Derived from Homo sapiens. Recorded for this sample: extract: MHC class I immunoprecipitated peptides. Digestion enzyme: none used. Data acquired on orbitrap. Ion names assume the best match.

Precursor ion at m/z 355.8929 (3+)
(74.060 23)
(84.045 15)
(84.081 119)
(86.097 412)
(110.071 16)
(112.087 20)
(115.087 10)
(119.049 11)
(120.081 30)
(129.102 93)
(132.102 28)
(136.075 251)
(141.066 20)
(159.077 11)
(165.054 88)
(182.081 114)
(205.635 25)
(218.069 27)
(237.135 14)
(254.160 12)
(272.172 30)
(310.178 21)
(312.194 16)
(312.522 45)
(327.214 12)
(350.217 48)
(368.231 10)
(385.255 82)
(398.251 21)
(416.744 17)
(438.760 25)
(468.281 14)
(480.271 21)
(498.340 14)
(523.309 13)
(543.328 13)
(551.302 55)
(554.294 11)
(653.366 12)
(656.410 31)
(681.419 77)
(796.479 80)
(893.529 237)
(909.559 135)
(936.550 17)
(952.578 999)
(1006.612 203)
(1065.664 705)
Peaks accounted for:
86.097,immonium L/I
112.087,immonium R-NH3
132.102,y1
205.635,b3^2
237.135,b2-NH3
254.160,b2
350.217,precursor-NH3^3
368.231,y3-NH3
385.255,y3
398.251,y7-NH3^2
480.271,b4-NH3
498.340,y4
551.302,b5-NH3
656.410,y6
681.419,b6
909.559,y8
1065.664,precursor
Candidate: RPRSALPRL
Confidence: 99%
Formula: C46H84N18O11
Monoisotopic mass: 1064.6567 Da
Bonds covered: 6 of 8
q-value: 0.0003
From protein: Frizzled-2 (FZD2, Q14332)
Taxon: Homo sapiens
Order taken from the database: S4-A5, P7-R8